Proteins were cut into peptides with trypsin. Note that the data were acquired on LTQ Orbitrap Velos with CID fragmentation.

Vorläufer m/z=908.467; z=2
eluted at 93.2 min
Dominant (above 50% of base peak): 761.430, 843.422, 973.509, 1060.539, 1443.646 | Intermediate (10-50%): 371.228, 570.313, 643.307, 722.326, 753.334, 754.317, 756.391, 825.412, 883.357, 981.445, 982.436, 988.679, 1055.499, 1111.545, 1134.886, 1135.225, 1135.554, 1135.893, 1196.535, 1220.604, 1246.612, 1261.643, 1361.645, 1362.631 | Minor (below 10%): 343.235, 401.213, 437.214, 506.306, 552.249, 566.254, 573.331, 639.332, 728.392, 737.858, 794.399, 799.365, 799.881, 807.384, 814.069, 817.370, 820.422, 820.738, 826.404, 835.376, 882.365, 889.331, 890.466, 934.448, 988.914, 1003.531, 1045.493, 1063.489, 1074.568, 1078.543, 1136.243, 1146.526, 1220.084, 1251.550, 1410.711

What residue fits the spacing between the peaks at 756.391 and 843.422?
It works out to 87.031, which fits serine (S) (residue mass 87.032).

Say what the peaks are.
506.306: y4, 570.313: b5, 728.392: a6, 737.858: y13(2+), 756.391: b6, 761.430: y7, 794.399: y14(2+), 825.412: b7-18, 843.422: b7, 973.509: y9, 1055.499: b9, 1060.539: y10, 1246.612: y11, 1361.645: y12

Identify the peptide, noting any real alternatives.
IDIIDWSPDPGTFIAR (99%)

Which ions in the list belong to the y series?
y4, y7, y9, y10, y11, y12, y13 and y14.

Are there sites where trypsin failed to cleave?
No missed sites.

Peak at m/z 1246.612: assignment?
Identity of m/z 1246.612: y11 - the last 11 residues (WSPDPGTFIAR), charge 1+.

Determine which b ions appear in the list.
b5, b6, b7 and b9.